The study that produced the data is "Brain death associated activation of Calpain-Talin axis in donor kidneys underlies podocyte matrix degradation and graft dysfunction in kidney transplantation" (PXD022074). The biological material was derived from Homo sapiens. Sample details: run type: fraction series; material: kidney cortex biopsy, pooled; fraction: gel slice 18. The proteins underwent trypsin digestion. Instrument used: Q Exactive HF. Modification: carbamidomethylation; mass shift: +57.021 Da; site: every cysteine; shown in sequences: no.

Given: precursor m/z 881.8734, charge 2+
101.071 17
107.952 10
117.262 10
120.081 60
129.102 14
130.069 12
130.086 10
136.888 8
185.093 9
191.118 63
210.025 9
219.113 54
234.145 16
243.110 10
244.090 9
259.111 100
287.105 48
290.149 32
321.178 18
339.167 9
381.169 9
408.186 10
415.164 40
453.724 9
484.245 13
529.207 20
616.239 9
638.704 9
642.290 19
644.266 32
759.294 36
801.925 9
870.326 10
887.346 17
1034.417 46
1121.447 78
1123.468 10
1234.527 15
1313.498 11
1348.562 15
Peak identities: 234.145 y2 +SK | 321.178 y3 +S | 484.245 y4 +Y | 644.266 y5 +C | 759.294 y6 +D | 887.346 y7 +Q | 1034.417 y8 +F | 1121.447 y9 +S | 1234.527 y10 +L | 1348.562 y11 +N | 287.105 b2 +[+26.0157]-EM | 415.164 b3 +Q | 529.207 b4 +N | 642.290 b5 +L | 129.102 y1-H2O | 130.086 y1-NH3 | 870.326 y7-NH3 | 259.111 a2 | 243.110 internal-QN | 244.090 internal-QD | 101.071 Q immonium | 120.081 F immonium
First choice: [+26.0157]-EMQNLSFQDCYSSK (90%)
PTMs: an acetaldehyde adduct on the N-terminus
Precursor mass error: -0.9 ppm
Explained intensity: 69%
Precursor neutral mass: 1761.732 Da
Order not shown by the fragments: E1-M2, S13-K14